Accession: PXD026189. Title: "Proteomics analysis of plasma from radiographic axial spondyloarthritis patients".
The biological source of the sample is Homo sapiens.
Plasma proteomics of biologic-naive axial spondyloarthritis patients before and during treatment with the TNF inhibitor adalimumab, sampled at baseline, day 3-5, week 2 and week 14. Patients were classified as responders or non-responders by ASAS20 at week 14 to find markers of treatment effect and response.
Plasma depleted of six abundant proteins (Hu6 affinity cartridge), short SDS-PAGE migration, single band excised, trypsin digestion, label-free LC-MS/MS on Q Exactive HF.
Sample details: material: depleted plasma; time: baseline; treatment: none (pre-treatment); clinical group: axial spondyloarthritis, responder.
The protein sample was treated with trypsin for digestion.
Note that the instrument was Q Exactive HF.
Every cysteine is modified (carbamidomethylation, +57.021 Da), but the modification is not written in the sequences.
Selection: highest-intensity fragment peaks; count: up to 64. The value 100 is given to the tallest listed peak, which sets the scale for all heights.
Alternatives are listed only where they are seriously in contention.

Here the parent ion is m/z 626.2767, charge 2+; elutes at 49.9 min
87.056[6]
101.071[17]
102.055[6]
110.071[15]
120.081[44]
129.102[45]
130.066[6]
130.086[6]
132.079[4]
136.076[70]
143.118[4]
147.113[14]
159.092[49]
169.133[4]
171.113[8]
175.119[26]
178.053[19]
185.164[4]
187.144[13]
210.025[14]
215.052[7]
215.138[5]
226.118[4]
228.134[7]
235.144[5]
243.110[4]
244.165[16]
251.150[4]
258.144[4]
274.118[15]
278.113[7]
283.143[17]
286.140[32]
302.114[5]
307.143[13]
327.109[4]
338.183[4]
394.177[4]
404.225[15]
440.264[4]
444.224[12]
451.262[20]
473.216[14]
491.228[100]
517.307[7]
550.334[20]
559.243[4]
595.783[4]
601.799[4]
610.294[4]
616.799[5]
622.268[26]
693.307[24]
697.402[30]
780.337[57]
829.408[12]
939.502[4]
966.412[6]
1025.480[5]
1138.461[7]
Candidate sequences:
1. LGN(+0.98)WSAMPSCK (confidence 99%)
Mods: deamidation on N3
Formula: C53H82N14O17S2
Precursor mass error: -2.8 ppm
Share of listed intensity explained: 47%
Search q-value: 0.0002
Protein match: Beta-2-glycoprotein 1 (APOH, P02749)
Residues: 251-261
Neutral mass: 1250.539 Da
Residues whose order the peaks leave open: none
Matched peaks:
- 491.228: y4+
- 780.337: y7+
- 159.092: Imm-W
- 129.102: y1-H2O+
- 286.140: b3+
- 622.268: y5+
- 693.307: y6+
- 274.118: internal WS
- 147.113: y1+
- 473.216: y4-H2O+
- 307.143: y2+
- 171.113: b2+
- 1138.461: y10+
- 966.412: y8+
- 130.086: y1-NH3+
- 302.114: internal N(+0.98)W
- 258.144: a3+
- 394.177: y3+
- 143.118: a2+